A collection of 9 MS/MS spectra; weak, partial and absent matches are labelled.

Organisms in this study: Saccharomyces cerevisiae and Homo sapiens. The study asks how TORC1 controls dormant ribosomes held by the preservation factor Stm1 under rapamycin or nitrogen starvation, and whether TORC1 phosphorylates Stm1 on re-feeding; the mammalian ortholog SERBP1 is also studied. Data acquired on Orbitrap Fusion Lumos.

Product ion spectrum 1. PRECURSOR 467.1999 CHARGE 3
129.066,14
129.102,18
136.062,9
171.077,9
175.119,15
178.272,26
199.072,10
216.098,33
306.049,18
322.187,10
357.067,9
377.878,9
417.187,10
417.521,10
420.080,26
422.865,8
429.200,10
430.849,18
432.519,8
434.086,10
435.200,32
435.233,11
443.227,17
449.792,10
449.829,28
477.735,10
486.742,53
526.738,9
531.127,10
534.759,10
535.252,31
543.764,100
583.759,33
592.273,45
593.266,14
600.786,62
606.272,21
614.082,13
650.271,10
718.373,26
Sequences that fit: {"TNNSS[+79.9663]NRHSFR": 0.50, "TNNSSNRHS[+79.9663]FR": 0.40, "TNNS[+79.9663]SNRHSFR": 0.05}
The doubt is over which residue is modified.
Observed mass: 1398.578 Da
Labelled peaks for the first candidate: y1 at 175.119, b2-NH3 at 199.072, b2 at 216.098, y2 at 322.187, b4 at 417.187, y7-H3PO4++ at 443.227, y8-H3PO4++ at 486.742, y8-H2O++ at 526.738, y9-H3PO4++ at 543.764, y9-H2O++ at 583.759, y10-H3PO4++ at 600.786

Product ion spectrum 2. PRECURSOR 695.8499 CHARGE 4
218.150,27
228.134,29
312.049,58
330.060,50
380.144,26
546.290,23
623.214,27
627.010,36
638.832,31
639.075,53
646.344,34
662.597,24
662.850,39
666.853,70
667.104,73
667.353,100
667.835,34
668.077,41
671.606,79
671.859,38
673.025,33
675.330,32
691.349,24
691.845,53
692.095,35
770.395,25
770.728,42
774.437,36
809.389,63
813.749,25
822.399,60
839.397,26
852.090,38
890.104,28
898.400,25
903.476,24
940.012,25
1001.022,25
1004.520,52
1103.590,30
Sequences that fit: unassigned
Observed mass: 2779.370 Da

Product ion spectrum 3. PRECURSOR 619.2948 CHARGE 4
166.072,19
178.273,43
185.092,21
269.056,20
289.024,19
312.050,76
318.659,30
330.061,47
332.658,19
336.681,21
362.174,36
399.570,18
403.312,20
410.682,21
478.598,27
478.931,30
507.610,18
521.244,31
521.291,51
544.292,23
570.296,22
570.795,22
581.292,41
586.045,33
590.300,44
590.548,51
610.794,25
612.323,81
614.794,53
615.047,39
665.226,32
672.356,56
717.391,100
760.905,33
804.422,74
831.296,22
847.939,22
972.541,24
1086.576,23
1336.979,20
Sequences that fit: no confident match
Observed mass: 2473.150 Da

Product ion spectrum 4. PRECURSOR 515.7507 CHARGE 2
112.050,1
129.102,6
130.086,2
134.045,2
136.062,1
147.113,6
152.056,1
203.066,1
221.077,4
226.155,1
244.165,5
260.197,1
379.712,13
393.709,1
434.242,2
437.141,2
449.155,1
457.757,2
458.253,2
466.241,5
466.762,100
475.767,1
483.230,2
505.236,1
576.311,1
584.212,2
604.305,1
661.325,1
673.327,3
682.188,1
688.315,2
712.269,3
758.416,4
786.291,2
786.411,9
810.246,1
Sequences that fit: {"RSSSSVS[+79.9663]LK": 0.95}
Observed mass: 1029.487 Da
Labelled peaks: y1-H2O at 129.102, y1-NH3 at 130.086, y1 at 147.113, y2 at 260.197, b8-H3PO4++ at 393.709, p-H3PO4++ at 466.762, b5 at 505.236, a6 at 576.311, b6 at 604.305, b7-H3PO4 at 673.327, b8-H3PO4 at 786.411

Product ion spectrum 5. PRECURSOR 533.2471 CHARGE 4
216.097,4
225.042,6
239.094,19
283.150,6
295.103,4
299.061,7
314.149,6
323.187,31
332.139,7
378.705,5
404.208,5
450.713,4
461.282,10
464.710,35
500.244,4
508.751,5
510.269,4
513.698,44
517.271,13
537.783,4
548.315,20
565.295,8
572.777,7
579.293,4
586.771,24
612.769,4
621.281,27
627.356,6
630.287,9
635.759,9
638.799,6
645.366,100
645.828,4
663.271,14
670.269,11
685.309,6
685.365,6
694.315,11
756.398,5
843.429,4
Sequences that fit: unknown
Observed mass: 2128.959 Da

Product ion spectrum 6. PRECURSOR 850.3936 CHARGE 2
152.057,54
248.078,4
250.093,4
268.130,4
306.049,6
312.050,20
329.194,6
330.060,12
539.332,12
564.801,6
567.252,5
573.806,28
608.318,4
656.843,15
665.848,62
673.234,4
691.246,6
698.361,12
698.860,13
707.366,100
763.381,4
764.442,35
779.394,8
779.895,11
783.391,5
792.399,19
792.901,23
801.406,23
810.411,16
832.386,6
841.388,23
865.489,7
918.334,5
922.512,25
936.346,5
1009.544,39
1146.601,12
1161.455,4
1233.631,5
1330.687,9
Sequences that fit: {"STT[+79.9663]PSHSGTPQPLGPR": 0.85, "S[+79.9663]TTPSHSGTPQPLGPR": 0.05}
The doubt is over which residue is modified.
Observed mass: 1698.773 Da
Labelled peaks for the first candidate: y3 at 329.194, y5 at 539.332, y11-H2O++ at 564.801, internal-PSHSGT at 567.252, y11++ at 573.806, y12-H2O++ at 608.318, y13-H2O++ at 656.843, y13++ at 665.848, b6-H2O at 673.234, b6 at 691.246, y14-H3PO4++ at 707.366, y7 at 764.442, p-H3PO4++ at 801.406, p-H2O++ at 841.388, y8 at 865.489, b9-H2O at 918.334, y9 at 922.512, b9 at 936.346, y10 at 1009.544, y11 at 1146.601, b11 at 1161.455, y12 at 1233.631, y13 at 1330.687

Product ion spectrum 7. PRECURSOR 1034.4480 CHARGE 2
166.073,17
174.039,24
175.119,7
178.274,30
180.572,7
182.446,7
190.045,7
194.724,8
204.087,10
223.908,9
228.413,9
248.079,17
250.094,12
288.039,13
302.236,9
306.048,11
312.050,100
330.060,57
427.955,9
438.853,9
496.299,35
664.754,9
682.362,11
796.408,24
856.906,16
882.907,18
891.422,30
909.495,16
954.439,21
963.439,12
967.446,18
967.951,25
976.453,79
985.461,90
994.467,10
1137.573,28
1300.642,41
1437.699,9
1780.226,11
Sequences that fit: {"TSS[+79.9663]TSSHYNNINADLHAR": 0.70, "TSSTS[+79.9663]SHYNNINADLHAR": 0.05, "T[+79.9663]SSTSSHYNNINADLHAR": 0.05, "TS[+79.9663]STSSHYNNINADLHAR": 0.05}
The doubt is over which residue is modified.
Observed mass: 2066.881 Da
Labelled peaks for the first candidate: y1 at 175.119, y4 at 496.299, y6 at 682.362, y7 at 796.408, y15++ at 856.906, y16-H3PO4++ at 891.422, y8 at 909.495, p-H3PO4++ at 985.461, y10 at 1137.573, y11 at 1300.642, y12 at 1437.699

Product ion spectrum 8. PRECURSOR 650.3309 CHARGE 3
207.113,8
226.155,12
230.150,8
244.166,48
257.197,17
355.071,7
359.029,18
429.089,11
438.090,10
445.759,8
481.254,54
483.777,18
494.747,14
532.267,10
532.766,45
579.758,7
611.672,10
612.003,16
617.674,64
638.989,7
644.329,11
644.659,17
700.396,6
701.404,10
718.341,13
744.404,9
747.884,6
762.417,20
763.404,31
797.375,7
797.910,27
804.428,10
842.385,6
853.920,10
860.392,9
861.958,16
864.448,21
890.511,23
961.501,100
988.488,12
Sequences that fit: {"KKS[+79.9663]FSTTKPTEYNLPK": 0.50, "KKSFS[+79.9663]TTKPTEYNLPK": 0.40, "KKSFST[+79.9663]TKPTEYNLPK": 0.10}
The doubt is over which residue is modified.
Observed mass: 1947.971 Da
Labelled peaks for the first candidate: y2-H2O at 226.155, internal-TK at 230.150, y2 at 244.166, b2 at 257.197, b8-H3PO4++ at 445.759, y8++ at 481.254, b8++ at 494.747, p-H3PO4+++ at 617.674, p-H2O+++ at 644.329, p-NH3+++ at 644.659, internal-PTEYNL at 718.341, b13-H3PO4++ at 747.884, b7-H3PO4 at 762.417, y6 at 763.404, y14-H3PO4++ at 797.910, b14-H3PO4++ at 804.428, b7-H2O at 842.385, b7 at 860.392, y15-H3PO4++ at 861.958, y7 at 864.448, b8-H3PO4 at 890.511, y8 at 961.501, b8 at 988.488

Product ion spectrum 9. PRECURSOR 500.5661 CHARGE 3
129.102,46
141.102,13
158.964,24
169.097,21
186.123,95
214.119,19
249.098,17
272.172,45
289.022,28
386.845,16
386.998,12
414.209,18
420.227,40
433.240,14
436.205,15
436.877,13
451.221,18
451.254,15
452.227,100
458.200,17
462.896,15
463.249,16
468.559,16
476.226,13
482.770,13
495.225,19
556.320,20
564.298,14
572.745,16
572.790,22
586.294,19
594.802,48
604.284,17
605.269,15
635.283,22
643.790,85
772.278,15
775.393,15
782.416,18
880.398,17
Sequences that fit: no confident match
Observed mass: 1498.676 Da